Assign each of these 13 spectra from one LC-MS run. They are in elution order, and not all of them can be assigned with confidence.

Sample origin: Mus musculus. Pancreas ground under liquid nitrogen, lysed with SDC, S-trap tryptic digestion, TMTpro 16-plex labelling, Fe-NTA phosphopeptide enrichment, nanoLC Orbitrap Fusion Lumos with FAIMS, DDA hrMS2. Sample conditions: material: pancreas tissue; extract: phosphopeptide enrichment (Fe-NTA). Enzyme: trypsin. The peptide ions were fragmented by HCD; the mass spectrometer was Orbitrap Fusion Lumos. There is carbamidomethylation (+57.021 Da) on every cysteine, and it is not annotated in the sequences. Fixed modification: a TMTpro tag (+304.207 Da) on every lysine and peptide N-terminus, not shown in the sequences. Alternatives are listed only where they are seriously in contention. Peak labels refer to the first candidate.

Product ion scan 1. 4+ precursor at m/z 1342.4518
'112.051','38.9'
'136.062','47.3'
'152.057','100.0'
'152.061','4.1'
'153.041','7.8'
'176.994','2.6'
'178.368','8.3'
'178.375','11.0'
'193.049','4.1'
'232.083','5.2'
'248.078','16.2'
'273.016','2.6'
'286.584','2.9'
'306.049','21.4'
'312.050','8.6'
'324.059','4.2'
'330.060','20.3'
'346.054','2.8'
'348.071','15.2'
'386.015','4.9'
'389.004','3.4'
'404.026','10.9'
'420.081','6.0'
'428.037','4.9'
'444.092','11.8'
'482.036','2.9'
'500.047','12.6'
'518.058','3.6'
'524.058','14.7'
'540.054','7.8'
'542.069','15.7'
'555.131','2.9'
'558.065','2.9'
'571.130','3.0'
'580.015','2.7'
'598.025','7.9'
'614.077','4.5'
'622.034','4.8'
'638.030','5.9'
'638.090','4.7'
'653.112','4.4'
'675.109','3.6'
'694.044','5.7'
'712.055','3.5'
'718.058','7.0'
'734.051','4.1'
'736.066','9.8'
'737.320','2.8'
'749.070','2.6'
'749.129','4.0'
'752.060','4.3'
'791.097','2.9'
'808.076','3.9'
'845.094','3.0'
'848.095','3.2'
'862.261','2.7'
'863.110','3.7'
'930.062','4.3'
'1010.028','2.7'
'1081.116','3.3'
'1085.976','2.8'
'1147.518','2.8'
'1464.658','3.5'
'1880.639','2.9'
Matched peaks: no assignments
Leading candidate: no peptide assigned

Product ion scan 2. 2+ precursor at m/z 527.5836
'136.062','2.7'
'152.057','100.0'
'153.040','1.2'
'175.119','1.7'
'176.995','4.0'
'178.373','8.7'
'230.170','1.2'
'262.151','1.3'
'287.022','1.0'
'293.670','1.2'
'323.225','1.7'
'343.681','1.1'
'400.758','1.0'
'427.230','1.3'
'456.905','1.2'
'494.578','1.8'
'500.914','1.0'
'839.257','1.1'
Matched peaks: no assignments
Leading candidate: unidentified

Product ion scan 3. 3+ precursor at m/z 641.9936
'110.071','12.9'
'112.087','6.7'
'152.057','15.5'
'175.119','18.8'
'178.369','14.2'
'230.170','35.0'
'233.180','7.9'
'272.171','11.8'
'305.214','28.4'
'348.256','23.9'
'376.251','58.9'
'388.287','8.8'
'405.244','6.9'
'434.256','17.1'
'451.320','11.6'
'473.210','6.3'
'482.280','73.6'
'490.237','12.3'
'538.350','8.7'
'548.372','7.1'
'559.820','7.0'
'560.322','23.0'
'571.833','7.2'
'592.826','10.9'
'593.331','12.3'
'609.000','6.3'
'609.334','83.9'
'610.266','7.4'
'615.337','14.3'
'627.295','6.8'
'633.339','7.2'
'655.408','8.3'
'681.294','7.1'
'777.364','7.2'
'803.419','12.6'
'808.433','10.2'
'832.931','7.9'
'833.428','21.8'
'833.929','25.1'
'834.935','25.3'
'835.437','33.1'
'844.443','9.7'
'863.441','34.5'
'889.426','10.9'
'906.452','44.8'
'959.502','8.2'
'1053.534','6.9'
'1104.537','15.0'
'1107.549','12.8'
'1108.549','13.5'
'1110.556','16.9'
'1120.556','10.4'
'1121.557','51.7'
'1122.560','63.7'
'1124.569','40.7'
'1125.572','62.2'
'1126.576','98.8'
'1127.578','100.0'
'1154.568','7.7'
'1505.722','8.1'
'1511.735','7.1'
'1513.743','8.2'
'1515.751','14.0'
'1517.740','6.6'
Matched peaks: 112.087 is imm(R-NH3); 305.214 is tag ion; 405.244 is y4 2+; 434.256 is b1; 451.320 is y1; 482.280 is y6 2+; 538.350 is y2; 609.334 is precursor-H3PO4 3+; 627.295 is b9-H2O 2+; 863.441 is b6-H3PO4
Leading candidate: ETS[Phospho]SATPGRDSK
Estimated confidence: 15%
Alternative assignments: ET[Phospho]SSATPGRDSK (15%); ETSS[Phospho]ATPGRDSK (5%); ETSSAT[Phospho]PGRDSK (5%)

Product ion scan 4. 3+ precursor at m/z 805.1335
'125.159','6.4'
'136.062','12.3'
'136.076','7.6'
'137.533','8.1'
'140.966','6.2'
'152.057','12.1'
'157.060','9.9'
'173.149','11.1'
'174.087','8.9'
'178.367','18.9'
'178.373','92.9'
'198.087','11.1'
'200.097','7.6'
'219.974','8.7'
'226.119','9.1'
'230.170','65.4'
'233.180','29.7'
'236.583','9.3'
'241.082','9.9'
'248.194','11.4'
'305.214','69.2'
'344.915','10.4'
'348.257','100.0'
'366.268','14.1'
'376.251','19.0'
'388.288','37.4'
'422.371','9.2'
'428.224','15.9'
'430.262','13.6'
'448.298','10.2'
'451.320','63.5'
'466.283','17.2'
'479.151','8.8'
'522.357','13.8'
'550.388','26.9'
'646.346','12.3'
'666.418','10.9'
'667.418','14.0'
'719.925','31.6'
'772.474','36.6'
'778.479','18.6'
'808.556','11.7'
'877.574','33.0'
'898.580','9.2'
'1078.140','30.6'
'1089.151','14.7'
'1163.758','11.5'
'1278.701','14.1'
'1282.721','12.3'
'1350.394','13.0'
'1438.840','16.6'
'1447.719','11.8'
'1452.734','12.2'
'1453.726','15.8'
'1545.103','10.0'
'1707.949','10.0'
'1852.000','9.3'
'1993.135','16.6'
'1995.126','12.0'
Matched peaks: 305.214 is tag ion; 348.257 is a1; 376.251 is b1; 451.320 is y1; 522.357 is y2; 719.925 is y7 2+; 772.474 is precursor-H3PO4 3+; 808.556 is b2; 877.574 is b3-H3PO4; 1438.840 is y7
Leading candidate: AKS[Phospho]PEKEEAK
Estimated confidence: 65%

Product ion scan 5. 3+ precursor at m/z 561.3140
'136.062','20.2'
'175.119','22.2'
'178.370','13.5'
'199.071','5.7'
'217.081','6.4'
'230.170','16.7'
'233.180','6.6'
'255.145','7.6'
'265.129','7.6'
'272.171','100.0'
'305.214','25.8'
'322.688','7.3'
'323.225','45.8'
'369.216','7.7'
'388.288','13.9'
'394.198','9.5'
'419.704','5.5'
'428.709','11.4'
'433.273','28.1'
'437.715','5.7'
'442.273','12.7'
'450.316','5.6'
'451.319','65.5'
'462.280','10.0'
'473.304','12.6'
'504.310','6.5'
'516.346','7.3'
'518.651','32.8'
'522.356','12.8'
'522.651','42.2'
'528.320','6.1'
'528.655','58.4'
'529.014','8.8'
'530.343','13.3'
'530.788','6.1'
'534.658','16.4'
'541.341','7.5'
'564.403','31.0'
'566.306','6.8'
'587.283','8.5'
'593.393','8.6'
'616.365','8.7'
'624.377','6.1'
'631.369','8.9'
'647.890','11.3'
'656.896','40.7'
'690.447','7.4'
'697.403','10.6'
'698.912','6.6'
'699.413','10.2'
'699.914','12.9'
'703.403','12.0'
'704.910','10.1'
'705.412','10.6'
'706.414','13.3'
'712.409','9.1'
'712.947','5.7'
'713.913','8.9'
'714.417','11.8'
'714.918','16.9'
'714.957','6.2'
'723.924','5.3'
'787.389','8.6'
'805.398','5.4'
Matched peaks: 175.119 is y1; 255.145 is y2-NH3; 272.171 is y2; 305.214 is tag ion; 433.273 is b2; 442.273 is y4; 541.341 is y5
Leading candidate: AGEAQAHTAVGLPR
Estimated confidence: 30%

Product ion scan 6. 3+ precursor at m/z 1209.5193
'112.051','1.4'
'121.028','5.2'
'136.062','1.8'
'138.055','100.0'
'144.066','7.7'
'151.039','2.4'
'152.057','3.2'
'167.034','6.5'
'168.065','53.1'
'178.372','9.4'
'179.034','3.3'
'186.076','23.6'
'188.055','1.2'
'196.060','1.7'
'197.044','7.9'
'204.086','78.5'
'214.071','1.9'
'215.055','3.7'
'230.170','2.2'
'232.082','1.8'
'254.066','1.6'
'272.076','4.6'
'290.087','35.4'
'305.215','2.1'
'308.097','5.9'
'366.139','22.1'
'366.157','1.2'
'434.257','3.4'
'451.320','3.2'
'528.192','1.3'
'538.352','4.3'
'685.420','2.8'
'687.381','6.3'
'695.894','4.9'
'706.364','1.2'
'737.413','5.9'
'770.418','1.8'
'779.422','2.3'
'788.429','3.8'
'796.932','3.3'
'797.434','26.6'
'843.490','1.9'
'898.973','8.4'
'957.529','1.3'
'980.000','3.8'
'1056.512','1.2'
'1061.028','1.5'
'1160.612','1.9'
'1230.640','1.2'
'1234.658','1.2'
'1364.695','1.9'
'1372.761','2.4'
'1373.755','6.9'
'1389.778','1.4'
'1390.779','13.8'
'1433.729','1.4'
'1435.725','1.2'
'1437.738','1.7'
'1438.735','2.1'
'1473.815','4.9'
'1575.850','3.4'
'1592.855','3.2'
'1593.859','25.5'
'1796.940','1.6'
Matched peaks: no assignments
Leading candidate: not identified

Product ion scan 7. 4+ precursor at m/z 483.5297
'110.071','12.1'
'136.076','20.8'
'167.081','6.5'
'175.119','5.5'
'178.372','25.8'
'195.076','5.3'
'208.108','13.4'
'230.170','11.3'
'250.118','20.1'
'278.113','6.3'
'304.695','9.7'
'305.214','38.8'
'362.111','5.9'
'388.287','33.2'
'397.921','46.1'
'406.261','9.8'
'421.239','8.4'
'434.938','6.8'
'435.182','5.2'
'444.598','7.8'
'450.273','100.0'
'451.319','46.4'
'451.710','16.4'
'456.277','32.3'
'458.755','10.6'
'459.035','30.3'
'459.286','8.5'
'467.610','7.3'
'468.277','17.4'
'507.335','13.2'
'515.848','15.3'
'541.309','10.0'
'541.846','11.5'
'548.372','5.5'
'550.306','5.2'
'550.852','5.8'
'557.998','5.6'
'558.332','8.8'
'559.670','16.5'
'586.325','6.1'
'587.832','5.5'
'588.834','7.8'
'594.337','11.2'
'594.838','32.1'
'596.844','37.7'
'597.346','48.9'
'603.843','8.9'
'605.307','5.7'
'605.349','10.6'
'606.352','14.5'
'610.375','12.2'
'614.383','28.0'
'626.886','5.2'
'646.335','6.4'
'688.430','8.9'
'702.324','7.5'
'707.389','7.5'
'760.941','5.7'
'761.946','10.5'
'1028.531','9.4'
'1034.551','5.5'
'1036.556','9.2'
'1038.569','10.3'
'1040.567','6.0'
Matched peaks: 110.071 is imm(H); 136.076 is imm(Y); 305.214 is tag ion; 451.319 is y1; 459.035 is precursor-H3PO4 4+; 459.286 is precursor-H3PO4 4+ isotope; 468.277 is b1; 507.335 is b3 2+; 541.846 is b4-H3PO4 2+; 597.346 is y2-NH3; 610.375 is b5-H3PO4 2+; 614.383 is y2; 626.886 is y5-H3PO4 2+
Leading candidate: YIKS[Phospho]HYK
Estimated confidence: 95%
Stretches of unproven order: I2-K3, S4-H5

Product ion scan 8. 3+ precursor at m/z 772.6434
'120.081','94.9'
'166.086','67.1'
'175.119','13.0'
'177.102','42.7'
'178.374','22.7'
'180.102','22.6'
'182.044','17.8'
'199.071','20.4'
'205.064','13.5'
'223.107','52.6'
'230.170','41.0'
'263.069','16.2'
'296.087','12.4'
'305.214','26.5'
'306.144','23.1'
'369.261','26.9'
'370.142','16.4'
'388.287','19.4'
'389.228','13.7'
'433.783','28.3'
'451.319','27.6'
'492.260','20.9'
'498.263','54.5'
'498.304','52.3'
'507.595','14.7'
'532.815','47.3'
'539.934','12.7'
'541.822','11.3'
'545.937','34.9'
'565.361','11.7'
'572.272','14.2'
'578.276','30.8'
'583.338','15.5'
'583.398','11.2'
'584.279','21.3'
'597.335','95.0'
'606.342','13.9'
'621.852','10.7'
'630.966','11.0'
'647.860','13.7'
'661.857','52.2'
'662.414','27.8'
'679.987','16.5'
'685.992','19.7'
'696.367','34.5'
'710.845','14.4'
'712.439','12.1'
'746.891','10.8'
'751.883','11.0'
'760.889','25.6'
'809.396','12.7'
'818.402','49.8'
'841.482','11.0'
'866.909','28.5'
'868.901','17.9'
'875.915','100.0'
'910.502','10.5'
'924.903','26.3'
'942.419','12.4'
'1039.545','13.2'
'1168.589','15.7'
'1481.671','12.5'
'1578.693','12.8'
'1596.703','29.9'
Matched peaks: no assignments
Leading candidate: unidentified

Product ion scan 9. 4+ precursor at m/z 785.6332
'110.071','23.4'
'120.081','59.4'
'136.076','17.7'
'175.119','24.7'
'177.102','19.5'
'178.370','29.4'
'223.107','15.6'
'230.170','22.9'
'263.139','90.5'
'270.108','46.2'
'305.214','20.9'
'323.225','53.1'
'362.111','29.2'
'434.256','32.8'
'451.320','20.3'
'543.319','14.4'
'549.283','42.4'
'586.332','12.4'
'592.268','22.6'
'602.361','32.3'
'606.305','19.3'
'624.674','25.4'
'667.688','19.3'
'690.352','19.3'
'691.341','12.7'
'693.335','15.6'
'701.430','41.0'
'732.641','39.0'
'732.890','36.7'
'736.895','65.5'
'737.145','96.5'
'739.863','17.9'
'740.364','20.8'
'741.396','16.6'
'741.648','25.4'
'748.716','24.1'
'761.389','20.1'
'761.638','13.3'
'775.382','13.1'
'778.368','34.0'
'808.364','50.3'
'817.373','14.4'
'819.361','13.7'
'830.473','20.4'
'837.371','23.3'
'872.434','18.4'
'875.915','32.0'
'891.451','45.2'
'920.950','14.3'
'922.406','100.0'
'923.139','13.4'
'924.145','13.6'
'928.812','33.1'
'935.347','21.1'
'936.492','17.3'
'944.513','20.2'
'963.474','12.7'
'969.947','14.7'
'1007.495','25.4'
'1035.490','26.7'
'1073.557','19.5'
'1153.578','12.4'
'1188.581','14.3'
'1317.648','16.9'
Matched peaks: no assignments
Leading candidate: no confident match

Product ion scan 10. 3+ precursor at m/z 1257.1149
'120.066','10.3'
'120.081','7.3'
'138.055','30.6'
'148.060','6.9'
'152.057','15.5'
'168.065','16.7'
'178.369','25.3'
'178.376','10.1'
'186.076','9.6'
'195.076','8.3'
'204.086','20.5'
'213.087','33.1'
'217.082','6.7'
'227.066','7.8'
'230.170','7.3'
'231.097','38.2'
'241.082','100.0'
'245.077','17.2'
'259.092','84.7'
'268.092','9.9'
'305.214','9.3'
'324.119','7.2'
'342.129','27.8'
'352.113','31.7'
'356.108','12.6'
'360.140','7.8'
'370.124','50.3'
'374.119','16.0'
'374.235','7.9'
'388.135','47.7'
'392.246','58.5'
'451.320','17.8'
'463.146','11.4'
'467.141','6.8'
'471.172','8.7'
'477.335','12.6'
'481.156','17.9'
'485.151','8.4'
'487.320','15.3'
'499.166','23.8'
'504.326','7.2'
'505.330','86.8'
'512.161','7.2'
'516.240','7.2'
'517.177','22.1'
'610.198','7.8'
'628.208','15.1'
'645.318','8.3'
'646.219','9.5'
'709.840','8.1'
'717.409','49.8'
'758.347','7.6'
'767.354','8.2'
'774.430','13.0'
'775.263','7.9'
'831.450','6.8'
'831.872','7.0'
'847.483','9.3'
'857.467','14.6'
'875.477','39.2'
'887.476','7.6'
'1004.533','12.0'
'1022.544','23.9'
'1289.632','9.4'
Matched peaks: no assignments
Leading candidate: not identified

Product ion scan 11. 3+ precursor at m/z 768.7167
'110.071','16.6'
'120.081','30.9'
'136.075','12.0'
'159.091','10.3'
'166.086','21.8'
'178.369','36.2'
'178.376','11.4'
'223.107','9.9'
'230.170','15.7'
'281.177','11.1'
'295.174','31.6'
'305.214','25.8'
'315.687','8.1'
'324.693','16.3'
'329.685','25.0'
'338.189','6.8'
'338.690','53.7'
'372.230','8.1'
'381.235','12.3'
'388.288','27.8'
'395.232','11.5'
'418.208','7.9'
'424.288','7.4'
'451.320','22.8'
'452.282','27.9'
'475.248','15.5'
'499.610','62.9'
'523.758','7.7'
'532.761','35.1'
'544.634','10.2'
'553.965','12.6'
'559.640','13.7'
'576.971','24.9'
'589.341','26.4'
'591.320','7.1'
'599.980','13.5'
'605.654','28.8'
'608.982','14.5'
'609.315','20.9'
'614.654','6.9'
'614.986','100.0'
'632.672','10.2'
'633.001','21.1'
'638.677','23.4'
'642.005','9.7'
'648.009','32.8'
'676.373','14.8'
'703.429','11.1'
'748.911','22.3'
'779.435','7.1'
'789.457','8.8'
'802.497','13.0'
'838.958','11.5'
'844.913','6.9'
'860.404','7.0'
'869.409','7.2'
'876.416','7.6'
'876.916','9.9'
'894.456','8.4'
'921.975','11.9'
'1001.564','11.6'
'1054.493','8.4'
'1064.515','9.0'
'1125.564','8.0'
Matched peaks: no assignments
Leading candidate: unidentified

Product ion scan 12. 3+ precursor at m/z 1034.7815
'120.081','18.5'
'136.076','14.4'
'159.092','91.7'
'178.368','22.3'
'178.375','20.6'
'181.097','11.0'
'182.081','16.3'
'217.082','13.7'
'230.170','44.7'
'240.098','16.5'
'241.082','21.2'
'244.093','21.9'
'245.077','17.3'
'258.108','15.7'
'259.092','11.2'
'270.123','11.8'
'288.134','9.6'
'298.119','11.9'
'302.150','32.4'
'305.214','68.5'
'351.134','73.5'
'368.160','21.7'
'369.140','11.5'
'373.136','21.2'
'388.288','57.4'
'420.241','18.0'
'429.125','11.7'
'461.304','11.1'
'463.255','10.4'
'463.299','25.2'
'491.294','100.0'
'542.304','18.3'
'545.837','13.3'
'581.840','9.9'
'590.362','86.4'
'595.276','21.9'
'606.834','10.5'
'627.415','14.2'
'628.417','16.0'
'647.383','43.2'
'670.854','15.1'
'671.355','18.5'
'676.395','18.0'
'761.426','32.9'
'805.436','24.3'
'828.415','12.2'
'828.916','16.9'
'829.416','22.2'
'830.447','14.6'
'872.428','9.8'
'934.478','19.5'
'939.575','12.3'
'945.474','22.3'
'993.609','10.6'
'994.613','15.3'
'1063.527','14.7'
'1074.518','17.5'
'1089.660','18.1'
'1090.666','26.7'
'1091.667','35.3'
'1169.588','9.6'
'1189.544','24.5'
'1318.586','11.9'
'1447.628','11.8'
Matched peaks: no assignments
Leading candidate: not identified

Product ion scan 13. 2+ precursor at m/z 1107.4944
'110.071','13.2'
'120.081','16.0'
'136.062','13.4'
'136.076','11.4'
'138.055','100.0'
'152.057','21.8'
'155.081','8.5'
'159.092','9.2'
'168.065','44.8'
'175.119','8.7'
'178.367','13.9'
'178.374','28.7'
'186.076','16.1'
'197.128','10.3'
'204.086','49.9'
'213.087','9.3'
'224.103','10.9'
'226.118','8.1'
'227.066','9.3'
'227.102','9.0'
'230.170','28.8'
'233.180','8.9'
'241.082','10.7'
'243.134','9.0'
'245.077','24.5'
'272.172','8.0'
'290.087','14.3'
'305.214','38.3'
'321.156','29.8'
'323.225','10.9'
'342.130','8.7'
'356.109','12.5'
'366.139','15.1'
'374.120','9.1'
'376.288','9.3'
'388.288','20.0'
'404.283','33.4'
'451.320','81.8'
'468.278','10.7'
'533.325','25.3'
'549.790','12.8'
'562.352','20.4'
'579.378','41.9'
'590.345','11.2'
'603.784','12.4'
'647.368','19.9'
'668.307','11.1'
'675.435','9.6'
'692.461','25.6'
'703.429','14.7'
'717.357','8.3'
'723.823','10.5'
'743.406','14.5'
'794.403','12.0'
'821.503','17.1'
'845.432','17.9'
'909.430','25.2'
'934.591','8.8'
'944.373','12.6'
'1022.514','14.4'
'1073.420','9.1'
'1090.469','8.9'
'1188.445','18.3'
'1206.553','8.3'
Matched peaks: no assignments
Leading candidate: unidentified